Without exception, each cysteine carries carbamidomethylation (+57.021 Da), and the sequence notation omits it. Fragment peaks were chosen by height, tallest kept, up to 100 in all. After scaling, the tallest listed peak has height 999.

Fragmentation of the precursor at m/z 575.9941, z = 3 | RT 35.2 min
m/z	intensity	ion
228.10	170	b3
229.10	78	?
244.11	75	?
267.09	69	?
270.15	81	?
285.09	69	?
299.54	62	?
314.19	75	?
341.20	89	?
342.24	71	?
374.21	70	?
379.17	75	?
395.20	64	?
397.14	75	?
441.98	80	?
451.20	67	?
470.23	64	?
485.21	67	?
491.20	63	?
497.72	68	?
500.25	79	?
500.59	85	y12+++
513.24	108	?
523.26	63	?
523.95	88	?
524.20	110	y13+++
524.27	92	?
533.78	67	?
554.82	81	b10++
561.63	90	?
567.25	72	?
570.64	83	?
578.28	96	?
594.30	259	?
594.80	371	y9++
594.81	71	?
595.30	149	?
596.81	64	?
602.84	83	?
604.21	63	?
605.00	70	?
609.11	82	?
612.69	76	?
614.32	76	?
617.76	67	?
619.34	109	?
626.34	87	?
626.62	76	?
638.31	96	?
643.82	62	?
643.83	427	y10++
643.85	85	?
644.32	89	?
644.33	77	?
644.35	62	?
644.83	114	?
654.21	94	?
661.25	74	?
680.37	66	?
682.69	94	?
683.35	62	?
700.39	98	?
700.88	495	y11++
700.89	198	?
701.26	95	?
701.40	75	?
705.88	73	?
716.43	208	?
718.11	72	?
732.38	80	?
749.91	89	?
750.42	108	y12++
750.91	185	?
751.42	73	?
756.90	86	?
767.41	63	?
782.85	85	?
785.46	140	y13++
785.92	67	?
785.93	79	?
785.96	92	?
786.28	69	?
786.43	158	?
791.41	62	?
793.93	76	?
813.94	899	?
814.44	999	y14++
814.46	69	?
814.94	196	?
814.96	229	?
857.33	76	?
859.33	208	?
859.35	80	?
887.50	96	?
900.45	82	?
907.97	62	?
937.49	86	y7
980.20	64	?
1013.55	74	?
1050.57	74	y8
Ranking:
1) VGAVLVHLYRPWSTK (0.90)
Modifications: none
Formula: C82H128N22O19
Calculated mass: 1724.9726 Da
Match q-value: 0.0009
Protein match: Pyruvate dehydrogenase [NADP(+)], mitochondrial (PNO, Q94IN5)
Residues: 361-375
Neutral mass: 1724.960 Da
Order not shown by the fragments: Y9-R10, P11-K15

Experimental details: The sample originates from Euglena gracilis. The sample: strain: NIES-48; material: cells; treatment: anaerobic (sealed, dark, no shaking, 2 days); medium: nitrogen-free modified Cramer-Myers medium pH 3.5; extract: K-epsilon-GG ubiquitin remnant peptide enrichment; method: timsTOF HT, 60 min gradient, DDA. Digest: trypsin. Fragment masses are of low resolution, good to about 0.5 m/z.